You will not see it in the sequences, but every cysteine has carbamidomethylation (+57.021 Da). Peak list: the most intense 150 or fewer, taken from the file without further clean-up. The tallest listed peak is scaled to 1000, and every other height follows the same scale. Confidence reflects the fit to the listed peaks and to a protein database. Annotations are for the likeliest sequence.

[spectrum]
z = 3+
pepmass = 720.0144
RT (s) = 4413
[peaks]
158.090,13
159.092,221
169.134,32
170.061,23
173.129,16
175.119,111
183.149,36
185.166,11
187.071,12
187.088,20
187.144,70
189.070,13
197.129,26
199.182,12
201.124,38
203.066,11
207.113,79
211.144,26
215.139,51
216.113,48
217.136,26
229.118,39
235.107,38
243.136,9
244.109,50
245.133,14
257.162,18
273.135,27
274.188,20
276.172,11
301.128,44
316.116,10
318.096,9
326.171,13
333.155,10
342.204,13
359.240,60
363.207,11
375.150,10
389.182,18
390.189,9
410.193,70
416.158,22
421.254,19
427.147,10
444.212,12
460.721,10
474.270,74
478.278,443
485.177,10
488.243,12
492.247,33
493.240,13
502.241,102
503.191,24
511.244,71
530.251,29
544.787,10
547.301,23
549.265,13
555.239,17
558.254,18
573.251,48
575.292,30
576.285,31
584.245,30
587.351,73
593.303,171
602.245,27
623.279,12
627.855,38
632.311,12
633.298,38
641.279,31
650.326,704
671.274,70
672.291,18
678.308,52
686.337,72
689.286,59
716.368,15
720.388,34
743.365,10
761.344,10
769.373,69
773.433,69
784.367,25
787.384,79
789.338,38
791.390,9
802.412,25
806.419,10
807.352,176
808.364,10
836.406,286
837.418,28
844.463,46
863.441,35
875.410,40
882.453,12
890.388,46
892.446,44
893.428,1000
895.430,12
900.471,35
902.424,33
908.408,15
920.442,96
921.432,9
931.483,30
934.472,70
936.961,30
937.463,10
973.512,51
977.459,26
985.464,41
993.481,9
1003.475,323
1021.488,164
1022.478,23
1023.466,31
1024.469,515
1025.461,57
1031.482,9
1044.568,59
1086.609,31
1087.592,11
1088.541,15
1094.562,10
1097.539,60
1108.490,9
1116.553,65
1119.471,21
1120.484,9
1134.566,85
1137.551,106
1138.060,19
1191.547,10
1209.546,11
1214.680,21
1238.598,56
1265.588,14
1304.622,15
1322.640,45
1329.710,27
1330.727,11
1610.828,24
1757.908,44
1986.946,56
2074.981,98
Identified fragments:
| m/z | ion |
|---|---|
| 158.090 | y(1)-NH3 |
| 159.092 | imm W |
| 175.119 | y(1) |
| 187.071 | EG internal |
| 187.144 | IT-CO internal |
| 189.070 | MG internal |
| 197.129 | IT-H2O internal |
| 207.113 | a(2) |
| 215.139 | IT internal |
| 216.113 | GW-CO internal |
| 217.136 | IM-CO internal |
| 235.107 | b(2) |
| 243.136 | EI internal |
| 244.109 | GW internal |
| 245.133 | IM internal |
| 257.162 | y(2)-NH3 |
| 274.188 | y(2) |
| 276.172 | FK internal |
| 301.128 | GWG internal |
| 316.116 | EGE internal |
| 363.207 | b(3) |
| 375.150 | MGW internal |
| 410.193 | y(7)-NH3++ |
| 416.158 | GWGN(+0.98) internal |
| 421.254 | y(3) |
| 444.212 | KEGE internal |
| 460.721 | b(8)++ |
| 478.278 | y(4) |
| 492.247 | b(4) |
| 502.241 | b(9)-H2O++ |
| 511.244 | b(9)++ |
| 549.265 | b(5) |
| 576.285 | y(5)-NH3 |
| 593.303 | y(5) |
| 650.326 | y(6) |
| 678.308 | b(6) |
| 789.338 | b(7)-H2O |
| 807.352 | b(7) |
| 836.406 | y(7) |
| 892.446 | a(8) |
| 893.428 | y(8) |
| 902.424 | b(8)-H2O |
| 920.442 | b(8) |
| 1003.475 | b(9)-H2O |
| 1021.488 | b(9) |
| 1024.469 | y(9) |
| 1116.553 | b(10)-H2O |
| 1134.566 | b(10) |
| 1137.551 | y(10) |
| 1238.598 | y(11) |
| 1304.622 | b(12)-H2O |
| 1322.640 | b(12) |
Rank 1: SFKEGEEITIMGWGN(+0.98)GFVR [99%]
Mods: deamidation on N15; Molecular formula: C97H144N24O30S; Calculated mass: 2157.0201 Da; Matched intensity: 67%; Bonds covered: 17 of 18; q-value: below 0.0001; Species: Sordaria macrospora

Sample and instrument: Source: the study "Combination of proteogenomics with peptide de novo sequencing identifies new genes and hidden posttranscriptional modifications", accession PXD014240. The sample was obtained from Sordaria macrospora. Sample details: strain: R19027 (wild type); genotype: wild type; genome: PRJNA391581; material: mycelium; time: 7 days; medium: BMM liquid medium; method: trypsin digestion, pH 8. For digestion, trypsin was used.